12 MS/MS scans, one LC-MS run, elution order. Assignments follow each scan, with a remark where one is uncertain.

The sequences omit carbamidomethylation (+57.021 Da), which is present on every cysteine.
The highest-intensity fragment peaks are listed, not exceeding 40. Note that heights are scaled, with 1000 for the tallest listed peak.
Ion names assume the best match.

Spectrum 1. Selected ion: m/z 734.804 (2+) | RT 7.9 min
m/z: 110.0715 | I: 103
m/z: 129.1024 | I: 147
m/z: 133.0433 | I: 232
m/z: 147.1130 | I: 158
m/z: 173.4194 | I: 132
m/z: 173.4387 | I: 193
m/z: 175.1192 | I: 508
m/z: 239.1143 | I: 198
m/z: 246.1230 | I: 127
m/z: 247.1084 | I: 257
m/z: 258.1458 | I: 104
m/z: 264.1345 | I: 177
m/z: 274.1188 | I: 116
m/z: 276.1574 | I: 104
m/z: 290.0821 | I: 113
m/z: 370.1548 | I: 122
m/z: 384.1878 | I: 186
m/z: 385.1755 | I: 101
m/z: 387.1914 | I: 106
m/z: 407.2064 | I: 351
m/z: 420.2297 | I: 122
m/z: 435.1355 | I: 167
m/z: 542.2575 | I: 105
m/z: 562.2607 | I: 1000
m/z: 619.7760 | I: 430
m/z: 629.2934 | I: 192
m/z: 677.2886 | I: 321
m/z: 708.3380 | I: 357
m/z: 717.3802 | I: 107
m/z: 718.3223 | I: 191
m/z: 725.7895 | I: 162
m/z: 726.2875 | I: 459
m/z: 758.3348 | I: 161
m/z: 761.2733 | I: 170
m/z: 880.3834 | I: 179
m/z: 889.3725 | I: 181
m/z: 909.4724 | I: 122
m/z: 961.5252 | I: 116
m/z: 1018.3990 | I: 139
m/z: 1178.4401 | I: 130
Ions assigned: 175.1192 (y1 +R) | 708.3380 (y6) | 880.3834 (y8 +GN[Deamidated]) | 562.2607 (y10(2+) +SR) | 619.7760 (y11(2+) +D) | 677.2886 (y12(2+) +D) | 761.2733 (b7) | 384.1878 (y3-NH3) | 725.7895 (p-H2O(2+)) | 726.2875 (p-NH3(2+))
Proposed peptides:
1. DDDSRGN[Deamidated]GYSPER [99%]
Theoretical neutral mass: 1467.5862 Da; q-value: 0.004

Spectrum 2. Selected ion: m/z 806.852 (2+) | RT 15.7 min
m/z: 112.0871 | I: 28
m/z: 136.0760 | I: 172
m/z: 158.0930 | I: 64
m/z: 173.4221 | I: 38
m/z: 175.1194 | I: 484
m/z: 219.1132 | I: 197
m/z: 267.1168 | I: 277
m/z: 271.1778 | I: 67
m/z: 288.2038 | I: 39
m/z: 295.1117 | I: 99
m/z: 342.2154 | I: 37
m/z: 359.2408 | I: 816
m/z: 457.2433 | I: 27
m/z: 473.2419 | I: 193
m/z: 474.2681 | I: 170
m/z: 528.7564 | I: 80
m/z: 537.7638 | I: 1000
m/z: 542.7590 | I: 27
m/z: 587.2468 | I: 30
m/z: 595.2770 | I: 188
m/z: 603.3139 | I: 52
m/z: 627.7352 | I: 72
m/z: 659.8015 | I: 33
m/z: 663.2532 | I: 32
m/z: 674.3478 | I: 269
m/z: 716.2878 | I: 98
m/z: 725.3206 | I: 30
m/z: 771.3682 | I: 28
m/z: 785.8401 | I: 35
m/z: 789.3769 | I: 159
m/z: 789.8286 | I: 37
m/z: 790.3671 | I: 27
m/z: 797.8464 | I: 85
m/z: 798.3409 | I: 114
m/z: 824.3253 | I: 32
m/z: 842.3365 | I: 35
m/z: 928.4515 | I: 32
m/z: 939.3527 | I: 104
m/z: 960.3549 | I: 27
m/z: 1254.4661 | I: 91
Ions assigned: 175.1194 (y1 +R) | 288.2038 (y2 +I) | 359.2408 (y3 +A) | 474.2681 (y4 +D) | 603.3139 (y5 +E) | 674.3478 (y6 +A) | 789.3769 (y7 +D) | 473.2419 (y8(2+) +R) | 537.7638 (y9(2+) +E) | 595.2770 (y10(2+) +D) | 659.8015 (y11(2+) +E) | 725.3206 (y12(2+) +M) | 295.1117 (b2 +YM) | 824.3253 (b6) | 939.3527 (b7 +D) | 1254.4661 (b10 +AED) | 627.7352 (b10(2+)) | 663.2532 (b11(2+) +A) | 158.0930 (y1-NH3) | 271.1778 (y2-NH3) | 342.2154 (y3-NH3) | 457.2433 (y4-NH3) | 771.3682 (y7-H2O) | 928.4515 (y8-NH3) | 528.7564 (y9-H2O(2+)) | 267.1168 (a2) | 797.8464 (p-H2O(2+)) | 798.3409 (p-NH3(2+)) | 112.0871 (immonium R-NH3) | 136.0760 (immonium Y)
Proposed peptides:
1. YMEDERDAEDAIR [99%]
Theoretical neutral mass: 1611.6835 Da; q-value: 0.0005; Peptide ends: one end was not made by the enzyme

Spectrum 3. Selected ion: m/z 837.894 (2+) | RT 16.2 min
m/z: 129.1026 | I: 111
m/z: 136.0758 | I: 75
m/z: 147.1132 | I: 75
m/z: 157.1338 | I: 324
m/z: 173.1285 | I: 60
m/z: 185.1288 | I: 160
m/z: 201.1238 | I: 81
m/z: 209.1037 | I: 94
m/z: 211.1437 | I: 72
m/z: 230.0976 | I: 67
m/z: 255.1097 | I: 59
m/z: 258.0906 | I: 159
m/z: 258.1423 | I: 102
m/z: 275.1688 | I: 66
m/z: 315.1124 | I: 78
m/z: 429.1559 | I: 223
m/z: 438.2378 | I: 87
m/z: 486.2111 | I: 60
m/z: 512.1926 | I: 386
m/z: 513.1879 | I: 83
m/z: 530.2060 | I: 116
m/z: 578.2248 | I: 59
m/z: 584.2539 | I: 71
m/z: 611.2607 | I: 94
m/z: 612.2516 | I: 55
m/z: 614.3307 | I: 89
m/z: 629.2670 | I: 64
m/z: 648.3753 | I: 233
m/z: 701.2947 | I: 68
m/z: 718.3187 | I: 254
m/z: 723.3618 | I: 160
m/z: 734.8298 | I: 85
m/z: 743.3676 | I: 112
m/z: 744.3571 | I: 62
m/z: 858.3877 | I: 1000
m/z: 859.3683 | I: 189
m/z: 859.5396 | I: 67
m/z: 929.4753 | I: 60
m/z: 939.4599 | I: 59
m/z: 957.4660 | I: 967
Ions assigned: 718.3187 (y7) | 614.3307 (b5) | 743.3676 (b6 +E) | 858.3877 (b7 +D) | 957.4660 (b8 +V) | 701.2947 (y7-NH3) | 939.4599 (b8-H2O) | 734.8298 (b13-H2O(2+)) | 173.1285 (int. TV-CO) | 201.1238 (int. TV) | 230.0976 (int. PC-CO) | 258.0906 (int. PC) | 315.1124 (int. PCG) | 429.1559 (int. PCGN) | 530.2060 (int. PCGNT) | 629.2670 (int. PCGNTV)
Proposed peptides:
1. RQETVEDVPCGNTVA [80%]
2. something unlisted [20%]

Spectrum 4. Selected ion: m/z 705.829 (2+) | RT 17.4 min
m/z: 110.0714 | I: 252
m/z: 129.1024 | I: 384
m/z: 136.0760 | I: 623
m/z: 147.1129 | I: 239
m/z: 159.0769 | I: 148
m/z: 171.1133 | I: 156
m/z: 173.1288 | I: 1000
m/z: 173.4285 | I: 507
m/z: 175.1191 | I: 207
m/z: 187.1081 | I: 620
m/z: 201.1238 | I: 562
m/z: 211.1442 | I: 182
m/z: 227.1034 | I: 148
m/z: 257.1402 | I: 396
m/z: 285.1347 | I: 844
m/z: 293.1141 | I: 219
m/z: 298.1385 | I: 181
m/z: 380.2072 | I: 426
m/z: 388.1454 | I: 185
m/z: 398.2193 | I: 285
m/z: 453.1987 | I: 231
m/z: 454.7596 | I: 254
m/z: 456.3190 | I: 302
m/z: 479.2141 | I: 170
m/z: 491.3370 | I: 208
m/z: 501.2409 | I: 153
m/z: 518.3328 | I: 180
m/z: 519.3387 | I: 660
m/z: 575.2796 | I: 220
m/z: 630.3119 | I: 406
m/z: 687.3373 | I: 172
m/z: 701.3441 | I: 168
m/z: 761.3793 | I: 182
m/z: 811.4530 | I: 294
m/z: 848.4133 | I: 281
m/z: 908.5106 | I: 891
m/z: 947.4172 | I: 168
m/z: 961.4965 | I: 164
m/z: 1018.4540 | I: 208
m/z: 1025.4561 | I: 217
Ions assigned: 175.1191 (y1 +R) | 1025.4561 (y9) | 201.1238 (b2 +TV) | 173.1288 (a2)
Proposed peptides:
1. TVGQGNCGLFSDR [35%]
2. something unlisted [65%]

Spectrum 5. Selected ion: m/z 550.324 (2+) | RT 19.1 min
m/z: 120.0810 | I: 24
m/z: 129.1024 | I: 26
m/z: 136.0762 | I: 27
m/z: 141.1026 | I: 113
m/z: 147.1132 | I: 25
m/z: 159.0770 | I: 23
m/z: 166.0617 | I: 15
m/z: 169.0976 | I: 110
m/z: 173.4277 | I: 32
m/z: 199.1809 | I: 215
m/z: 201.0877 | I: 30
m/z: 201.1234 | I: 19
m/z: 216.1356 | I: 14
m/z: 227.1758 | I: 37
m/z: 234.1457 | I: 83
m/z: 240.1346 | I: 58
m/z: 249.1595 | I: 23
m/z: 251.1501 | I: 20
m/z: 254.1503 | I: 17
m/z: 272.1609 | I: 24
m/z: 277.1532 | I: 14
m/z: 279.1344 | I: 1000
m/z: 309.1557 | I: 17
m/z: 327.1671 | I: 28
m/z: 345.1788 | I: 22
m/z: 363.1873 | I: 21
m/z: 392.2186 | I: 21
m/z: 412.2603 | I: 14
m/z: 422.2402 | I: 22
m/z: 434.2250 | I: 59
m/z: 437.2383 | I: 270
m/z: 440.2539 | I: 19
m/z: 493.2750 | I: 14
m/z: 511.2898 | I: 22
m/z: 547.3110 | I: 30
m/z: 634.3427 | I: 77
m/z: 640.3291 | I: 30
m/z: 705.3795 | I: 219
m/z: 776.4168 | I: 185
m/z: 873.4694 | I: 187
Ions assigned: 147.1132 (y1 +K) | 234.1457 (y2 +S) | 363.1873 (y3 +E) | 434.2250 (y4 +A) | 547.3110 (y5 +L) | 634.3427 (y6 +S) | 705.3795 (y7 +A) | 776.4168 (y8 +A) | 873.4694 (y9 +P) | 437.2383 (y9(2+)) | 227.1758 (b2 +LI) | 129.1024 (y1-H2O) | 216.1356 (y2-H2O) | 345.1788 (y3-H2O) | 199.1809 (a2) | 141.1026 (int. PA-CO) | 159.0770 (int. AS) | 169.0976 (int. PA) | 201.0877 (int. AE) | 201.1234 (int. SL) | 240.1346 (int. PAA) | 254.1503 (int. ASL-H2O) | 272.1609 (int. ASL) | 327.1671 (int. PAAS) | 440.2539 (int. PAASL) | 511.2898 (int. PAASLA)
Proposed peptides:
1. LIPAASLAESK [99%]
Theoretical neutral mass: 1098.6285 Da; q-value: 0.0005; Peptide ends: one end was not made by the enzyme

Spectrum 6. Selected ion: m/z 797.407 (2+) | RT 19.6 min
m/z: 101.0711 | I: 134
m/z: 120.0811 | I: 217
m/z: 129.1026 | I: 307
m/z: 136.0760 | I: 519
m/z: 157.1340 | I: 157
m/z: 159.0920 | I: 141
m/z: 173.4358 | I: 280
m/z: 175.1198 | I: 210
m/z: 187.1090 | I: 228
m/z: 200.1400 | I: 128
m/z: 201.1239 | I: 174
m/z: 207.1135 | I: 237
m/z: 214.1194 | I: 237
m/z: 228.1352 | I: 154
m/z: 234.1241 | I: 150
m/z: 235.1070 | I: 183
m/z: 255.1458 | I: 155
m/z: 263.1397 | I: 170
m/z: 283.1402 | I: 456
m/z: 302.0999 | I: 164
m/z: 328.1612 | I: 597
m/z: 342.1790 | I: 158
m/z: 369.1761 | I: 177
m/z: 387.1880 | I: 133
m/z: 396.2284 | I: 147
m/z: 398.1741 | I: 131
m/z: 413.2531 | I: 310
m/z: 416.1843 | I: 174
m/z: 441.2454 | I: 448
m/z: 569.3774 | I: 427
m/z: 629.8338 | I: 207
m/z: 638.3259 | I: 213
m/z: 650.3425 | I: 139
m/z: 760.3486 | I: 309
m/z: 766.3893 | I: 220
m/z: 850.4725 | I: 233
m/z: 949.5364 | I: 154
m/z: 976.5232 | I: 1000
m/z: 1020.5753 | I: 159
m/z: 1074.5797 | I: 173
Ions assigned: 175.1198 (y1 +R) | 638.3259 (y6) | 766.3893 (y7 +Q) | 976.5232 (y9 +PI) | 629.8338 (y12(2+) +PGQ) | 235.1070 (b2 +AY) | 207.1135 (a2) | 283.1402 (int. PGQ) | 396.2284 (int. GQPI) | 101.0711 (immonium Q) | 136.0760 (immonium Y)
Proposed peptides:
1. AYTPGQPIQGYGVSR [90%]
Theoretical neutral mass: 1592.7947 Da; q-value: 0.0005; Peptide ends: one end was not made by the enzyme

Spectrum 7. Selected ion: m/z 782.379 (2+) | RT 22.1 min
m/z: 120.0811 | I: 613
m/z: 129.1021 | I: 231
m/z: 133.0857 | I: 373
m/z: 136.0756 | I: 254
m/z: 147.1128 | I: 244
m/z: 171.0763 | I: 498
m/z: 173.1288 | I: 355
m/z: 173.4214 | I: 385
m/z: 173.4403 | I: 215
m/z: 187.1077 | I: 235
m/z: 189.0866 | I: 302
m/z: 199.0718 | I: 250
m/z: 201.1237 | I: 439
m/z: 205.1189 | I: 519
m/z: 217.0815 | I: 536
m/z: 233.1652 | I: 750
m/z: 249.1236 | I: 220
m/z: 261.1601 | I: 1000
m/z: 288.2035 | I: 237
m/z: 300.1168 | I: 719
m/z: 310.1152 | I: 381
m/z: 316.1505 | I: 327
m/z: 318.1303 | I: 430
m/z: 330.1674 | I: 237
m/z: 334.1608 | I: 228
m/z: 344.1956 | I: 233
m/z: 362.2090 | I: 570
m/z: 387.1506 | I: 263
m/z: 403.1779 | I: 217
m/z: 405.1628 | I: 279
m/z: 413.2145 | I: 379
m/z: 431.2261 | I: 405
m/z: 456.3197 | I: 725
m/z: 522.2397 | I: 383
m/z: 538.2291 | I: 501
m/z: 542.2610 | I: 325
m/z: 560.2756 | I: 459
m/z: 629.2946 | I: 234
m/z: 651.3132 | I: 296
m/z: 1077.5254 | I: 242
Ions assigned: 189.0866 (b2 +TS) | 405.1628 (b4 +SE) | 171.0763 (b2-H2O) | 387.1506 (b4-H2O)
Proposed peptides:
1. TSSEAASSAIQALDGR [30%]
2. something unlisted [70%]

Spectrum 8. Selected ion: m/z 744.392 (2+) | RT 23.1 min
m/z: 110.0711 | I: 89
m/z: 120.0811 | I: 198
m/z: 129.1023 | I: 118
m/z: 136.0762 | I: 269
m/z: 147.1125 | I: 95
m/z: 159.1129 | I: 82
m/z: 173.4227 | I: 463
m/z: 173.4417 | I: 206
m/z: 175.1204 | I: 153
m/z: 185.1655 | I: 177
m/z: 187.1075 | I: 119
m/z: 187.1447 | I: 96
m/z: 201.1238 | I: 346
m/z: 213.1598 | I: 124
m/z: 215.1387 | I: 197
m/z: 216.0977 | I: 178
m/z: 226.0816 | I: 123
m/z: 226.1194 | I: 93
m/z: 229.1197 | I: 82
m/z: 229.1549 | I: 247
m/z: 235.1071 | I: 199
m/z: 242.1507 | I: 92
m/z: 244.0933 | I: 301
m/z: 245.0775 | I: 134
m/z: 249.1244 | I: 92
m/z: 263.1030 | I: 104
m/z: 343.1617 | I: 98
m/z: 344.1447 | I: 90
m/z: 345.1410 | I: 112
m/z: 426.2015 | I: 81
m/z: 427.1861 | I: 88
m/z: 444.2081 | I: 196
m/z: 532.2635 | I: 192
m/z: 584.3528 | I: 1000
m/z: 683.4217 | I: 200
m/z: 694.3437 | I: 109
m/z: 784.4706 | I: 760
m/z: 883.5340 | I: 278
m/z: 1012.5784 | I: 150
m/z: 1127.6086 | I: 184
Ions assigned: 175.1204 (y1 +R) | 584.3528 (y6) | 683.4217 (y7 +V) | 784.4706 (y8 +T) | 883.5340 (y9 +V) | 1012.5784 (y10 +E) | 1127.6086 (y11 +D) | 244.0933 (b3-H2O) | 343.1617 (b4-H2O) | 226.1194 (int. PGA) | 242.1507 (int. GAL) | 344.1447 (int. VDE)
Proposed peptides:
1. SSSVDEVTVPGALAR [99%]
Theoretical neutral mass: 1486.7627 Da; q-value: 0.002; Peptide ends: one end was not made by the enzyme

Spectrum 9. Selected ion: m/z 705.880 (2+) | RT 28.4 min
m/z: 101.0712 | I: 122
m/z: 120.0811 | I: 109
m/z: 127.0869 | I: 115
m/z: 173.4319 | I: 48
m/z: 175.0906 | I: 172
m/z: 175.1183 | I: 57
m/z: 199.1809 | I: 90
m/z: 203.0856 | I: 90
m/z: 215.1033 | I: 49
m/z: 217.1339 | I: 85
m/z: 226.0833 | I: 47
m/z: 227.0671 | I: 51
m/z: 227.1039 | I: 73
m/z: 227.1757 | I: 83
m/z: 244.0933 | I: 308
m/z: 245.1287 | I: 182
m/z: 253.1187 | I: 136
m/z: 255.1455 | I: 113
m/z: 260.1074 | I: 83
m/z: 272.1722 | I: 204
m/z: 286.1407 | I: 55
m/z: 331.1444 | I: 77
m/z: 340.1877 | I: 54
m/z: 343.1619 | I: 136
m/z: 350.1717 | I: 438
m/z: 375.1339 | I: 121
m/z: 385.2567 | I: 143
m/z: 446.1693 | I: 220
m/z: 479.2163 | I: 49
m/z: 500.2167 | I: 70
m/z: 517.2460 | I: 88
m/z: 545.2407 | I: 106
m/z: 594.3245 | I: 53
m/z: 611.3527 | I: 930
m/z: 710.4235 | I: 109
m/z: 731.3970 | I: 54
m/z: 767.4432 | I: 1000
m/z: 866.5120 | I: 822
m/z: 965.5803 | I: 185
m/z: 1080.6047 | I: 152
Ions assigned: 175.1183 (y1 +R) | 272.1722 (y2 +P) | 385.2567 (y3 +I) | 611.3527 (y5 +PE) | 710.4235 (y6 +V) | 767.4432 (y7 +G) | 866.5120 (y8 +V) | 965.5803 (y9 +V) | 1080.6047 (y10 +D) | 203.0856 (b2 +AM) | 331.1444 (b3 +Q) | 446.1693 (b4 +D) | 545.2407 (b5 +V) | 255.1455 (y2-NH3) | 594.3245 (y5-NH3) | 175.0906 (a2) | 517.2460 (a5) | 215.1033 (int. DV) | 227.1039 (int. PE) | 244.0933 (int. QD) | 260.1074 (int. MQ) | 340.1877 (int. PEI) | 343.1619 (int. QDV) | 375.1339 (int. MQD) | 101.0712 (immonium Q)
Proposed peptides:
1. AMQDVVGVPEIPR [90%]
Theoretical neutral mass: 1409.7337 Da; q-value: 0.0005; Peptide ends: one end was not made by the enzyme

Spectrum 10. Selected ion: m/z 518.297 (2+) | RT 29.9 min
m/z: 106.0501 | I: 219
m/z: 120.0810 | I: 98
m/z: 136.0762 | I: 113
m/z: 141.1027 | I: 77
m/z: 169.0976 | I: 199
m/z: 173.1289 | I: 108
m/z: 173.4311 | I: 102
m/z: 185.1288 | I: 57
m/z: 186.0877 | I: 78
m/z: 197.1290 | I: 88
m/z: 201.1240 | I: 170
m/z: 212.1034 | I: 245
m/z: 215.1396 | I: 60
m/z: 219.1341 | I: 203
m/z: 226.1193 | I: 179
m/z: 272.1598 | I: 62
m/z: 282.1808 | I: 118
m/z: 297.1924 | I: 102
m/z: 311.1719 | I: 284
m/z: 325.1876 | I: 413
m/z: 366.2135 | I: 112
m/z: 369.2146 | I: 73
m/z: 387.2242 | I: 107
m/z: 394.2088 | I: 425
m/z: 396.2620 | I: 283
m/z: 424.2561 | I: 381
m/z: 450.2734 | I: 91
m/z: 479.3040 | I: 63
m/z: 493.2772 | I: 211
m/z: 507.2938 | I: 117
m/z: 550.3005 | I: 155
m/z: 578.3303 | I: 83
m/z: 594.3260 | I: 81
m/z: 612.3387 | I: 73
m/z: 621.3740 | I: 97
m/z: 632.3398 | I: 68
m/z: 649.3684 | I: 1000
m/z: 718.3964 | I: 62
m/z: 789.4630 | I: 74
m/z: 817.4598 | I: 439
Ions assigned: 106.0501 (y1 +S) | 219.1341 (y2 +L) | 387.2242 (y4 +PA) | 612.3387 (y7 +PGA) | 197.1290 (b2 +VP) | 311.1719 (b3 +N) | 424.2561 (b4 +I) | 578.3303 (b6 +PG) | 649.3684 (b7 +A) | 817.4598 (b9 +PA) | 201.1240 (y2-H2O) | 272.1598 (y3-H2O) | 369.2146 (y4-H2O) | 594.3260 (y7-H2O) | 632.3398 (b7-NH3) | 396.2620 (a4) | 621.3740 (a7) | 789.4630 (a9) | 141.1027 (int. AP-CO) | 169.0976 (int. AP) | 185.1288 (int. AL) | 212.1034 (int. PN) | 226.1193 (int. PGA) | 282.1808 (int. PAL) | 325.1876 (int. PNI) | 394.2088 (int. PGAPA) | 507.2938 (int. PGAPAL) | 550.3005 (int. PNIPGA)
Proposed peptides:
1. VPNIPGAPALS [99%]
Theoretical neutral mass: 1034.5760 Da; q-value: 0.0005; Peptide ends: one end was not made by the enzyme

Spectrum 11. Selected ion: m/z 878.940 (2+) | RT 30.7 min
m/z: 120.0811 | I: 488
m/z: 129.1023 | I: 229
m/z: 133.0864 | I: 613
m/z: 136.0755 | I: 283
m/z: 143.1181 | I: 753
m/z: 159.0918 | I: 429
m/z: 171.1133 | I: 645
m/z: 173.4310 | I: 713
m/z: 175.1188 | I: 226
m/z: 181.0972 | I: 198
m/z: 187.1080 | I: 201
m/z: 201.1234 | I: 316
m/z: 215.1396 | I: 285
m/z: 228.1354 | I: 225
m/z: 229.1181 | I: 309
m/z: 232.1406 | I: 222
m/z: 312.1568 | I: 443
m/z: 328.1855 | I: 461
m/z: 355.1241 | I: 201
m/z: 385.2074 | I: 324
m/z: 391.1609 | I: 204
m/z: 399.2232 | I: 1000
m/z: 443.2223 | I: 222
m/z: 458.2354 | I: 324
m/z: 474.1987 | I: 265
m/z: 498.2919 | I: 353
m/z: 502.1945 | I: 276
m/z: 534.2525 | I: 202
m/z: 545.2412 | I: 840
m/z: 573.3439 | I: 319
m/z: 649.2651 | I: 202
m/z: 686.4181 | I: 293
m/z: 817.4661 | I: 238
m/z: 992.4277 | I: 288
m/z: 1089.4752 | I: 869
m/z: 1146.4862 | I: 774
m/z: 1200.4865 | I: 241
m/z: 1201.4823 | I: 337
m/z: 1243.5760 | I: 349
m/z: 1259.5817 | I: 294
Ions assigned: 175.1188 (y1 +R) | 232.1406 (y2 +G) | 458.2354 (y4 +PE) | 992.4277 (y8) | 1089.4752 (y9 +P) | 545.2412 (y9(2+)) | 1146.4862 (y10 +G) | 1259.5817 (y11 +L) | 171.1133 (b2 +AV) | 399.2232 (b4 +LD) | 498.2919 (b5 +V) | 143.1181 (a2) | 201.1234 (int. LD-CO) | 229.1181 (int. LD) | 328.1855 (int. VLD) | 385.2074 (int. DVLG) | 136.0755 (immonium Y)
Proposed peptides:
1. AVLDVLGPPYCNPEGR [99%]
Theoretical neutral mass: 1755.8614 Da; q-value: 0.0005; Peptide ends: one end was not made by the enzyme

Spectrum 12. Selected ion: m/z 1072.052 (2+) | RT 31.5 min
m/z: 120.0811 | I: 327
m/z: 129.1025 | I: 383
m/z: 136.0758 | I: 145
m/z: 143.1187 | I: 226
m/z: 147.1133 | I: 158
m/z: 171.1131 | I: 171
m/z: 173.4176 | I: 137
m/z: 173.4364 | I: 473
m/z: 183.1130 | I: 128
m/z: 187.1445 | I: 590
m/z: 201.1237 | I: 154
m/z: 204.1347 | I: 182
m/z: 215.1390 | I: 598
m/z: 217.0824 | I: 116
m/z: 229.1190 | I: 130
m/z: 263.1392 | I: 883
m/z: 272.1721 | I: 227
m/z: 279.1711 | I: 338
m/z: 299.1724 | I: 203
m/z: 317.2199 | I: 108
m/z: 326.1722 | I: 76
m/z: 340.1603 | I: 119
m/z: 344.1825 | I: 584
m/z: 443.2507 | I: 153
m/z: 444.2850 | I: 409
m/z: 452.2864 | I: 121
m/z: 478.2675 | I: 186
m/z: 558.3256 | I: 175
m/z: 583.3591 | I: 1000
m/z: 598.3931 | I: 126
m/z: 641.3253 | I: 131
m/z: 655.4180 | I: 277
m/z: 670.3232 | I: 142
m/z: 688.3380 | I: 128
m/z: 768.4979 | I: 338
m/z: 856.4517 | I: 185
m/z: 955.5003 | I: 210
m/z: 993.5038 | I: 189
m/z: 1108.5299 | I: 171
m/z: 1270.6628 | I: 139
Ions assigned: 272.1721 (y2 +PR) | 583.3591 (y5 +PTL) | 856.4517 (y8 +ASD) | 1270.6628 (y12)
Proposed peptides:
1. SVSEQTQILSDVASDPTLPR [40%]
2. something unlisted [60%]

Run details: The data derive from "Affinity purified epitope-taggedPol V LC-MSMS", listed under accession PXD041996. Source species: Arabidopsis thaliana. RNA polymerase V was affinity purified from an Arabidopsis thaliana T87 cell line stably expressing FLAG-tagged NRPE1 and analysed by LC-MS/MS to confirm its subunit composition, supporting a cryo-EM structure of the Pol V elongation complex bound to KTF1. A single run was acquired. Anti-FLAG affinity purification of Pol V from T87 cells, anion exchange, filter-aided urea/IAA processing, trypsin digestion; C18 nanoLC 60 min gradient, Q Exactive data-dependent top 10 HCD. Sample conditions: strain: T87 cell line; material: cultured cells; genotype: stably expressing 3xFLAG-10xHis-NRPE1 and GFP; extract: anti-FLAG affinity purified Pol V complex; medium: JPL3 medium. Cleaved with trypsin. Measured on Q Exactive (HCD).